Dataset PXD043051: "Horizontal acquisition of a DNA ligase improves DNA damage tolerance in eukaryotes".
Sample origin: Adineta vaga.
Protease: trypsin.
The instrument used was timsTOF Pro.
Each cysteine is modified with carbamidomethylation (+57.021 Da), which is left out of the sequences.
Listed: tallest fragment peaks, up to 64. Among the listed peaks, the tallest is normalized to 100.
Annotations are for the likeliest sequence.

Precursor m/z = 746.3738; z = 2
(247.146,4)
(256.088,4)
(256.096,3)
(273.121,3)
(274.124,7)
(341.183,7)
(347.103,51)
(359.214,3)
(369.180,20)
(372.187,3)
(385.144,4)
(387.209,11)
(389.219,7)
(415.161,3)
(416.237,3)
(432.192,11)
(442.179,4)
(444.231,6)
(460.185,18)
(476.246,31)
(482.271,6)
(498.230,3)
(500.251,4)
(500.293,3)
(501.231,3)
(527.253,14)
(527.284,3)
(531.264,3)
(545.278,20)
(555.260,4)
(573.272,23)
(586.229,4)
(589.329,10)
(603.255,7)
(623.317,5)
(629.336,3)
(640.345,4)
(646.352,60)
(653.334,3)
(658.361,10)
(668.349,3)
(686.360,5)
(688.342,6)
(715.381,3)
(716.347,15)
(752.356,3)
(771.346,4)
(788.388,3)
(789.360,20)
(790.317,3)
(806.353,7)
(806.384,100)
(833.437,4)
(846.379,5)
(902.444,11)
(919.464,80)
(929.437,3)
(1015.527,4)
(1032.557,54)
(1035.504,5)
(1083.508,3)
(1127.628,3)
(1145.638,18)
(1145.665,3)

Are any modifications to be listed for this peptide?
No modifications to list.

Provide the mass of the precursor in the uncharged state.
1490.733 Da, the result of (m/z minus 1.00728) times 2.

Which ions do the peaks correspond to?
y4 = 389.22, y5 +S = 476.25, y6 +I = 589.33, y7 +G = 646.35, y8 +C = 806.38, y9 +L = 919.46, y10 +L = 1032.56, y11 +L = 1145.64, y12^2+ +C = 653.33, b3 +GEC = 347.10, b4 +L = 460.19, b5 +L = 573.27, b6 +L = 686.36, b7 +C = 846.38, y4-NH3 = 372.19, y7-NH3 = 629.34, y8-NH3 = 789.36, y9-NH3 = 902.44, y10-NH3 = 1015.53, y11-H2O = 1127.63, b4-H2O = 442.18, b5-H2O = 555.26, b6-H2O = 668.35, a4 = 432.19, a5 = 545.28, a6 = 658.36, internal-SNA = 273.12, internal-CL = 274.12, internal-CLL = 387.21, internal-LLCG = 444.23, internal-CLLL = 500.29

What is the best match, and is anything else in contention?
GECLLLCGISNAGK
Estimated confidence: 0.99

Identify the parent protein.
Signal recognition particle receptor subunit beta (EDS130_LOCUS13958, A0A815QXR8, Adineta ricciae), residues 56 to 69; the same sequence is also encoded elsewhere (other genes: 1).

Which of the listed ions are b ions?
b3, b4, b5, b6 and b7.

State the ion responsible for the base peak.
m/z 806.384 is assigned as y8, that is, the last 8 residues (CGISNAGK), charge 1+.